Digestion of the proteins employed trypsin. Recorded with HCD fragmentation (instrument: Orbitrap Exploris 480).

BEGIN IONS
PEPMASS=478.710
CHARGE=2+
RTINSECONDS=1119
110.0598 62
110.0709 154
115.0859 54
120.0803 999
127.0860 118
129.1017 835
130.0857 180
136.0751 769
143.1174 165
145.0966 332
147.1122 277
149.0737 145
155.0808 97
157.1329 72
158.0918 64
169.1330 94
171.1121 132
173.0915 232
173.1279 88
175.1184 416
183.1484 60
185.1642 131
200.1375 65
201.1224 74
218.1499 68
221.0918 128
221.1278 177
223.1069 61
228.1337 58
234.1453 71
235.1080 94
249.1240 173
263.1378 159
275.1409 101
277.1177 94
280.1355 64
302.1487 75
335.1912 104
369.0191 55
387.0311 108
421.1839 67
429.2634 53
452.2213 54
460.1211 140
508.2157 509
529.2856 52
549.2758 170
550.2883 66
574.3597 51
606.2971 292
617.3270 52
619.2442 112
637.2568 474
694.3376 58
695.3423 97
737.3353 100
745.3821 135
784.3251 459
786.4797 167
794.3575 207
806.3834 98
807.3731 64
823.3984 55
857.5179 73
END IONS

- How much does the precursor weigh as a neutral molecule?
  With 1.00728 as the proton mass, (m/z − 1.00728) × 2 = 955.405 Da.

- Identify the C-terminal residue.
  R, arginine.

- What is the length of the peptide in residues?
  8 amino acid residues.

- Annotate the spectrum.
  175.1184: y1 +R | 421.1839: y3 +MD | 508.2157: y4 +S | 637.2568: y5 +E | 784.3251: y6 +F | 173.0915: b2 +AT | 158.0918: y1-NH3 | 619.2442: y5-H2O | 155.0808: b2-H2O | 302.1487: b3-H2O | 145.0966: a2 | 120.0803: imm F

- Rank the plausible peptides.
  ATFESMDR
Chance of being right: 0.99

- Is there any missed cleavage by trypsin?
  Zero missed sites.

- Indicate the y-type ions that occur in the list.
  y1, y3, y4, y5 and y6.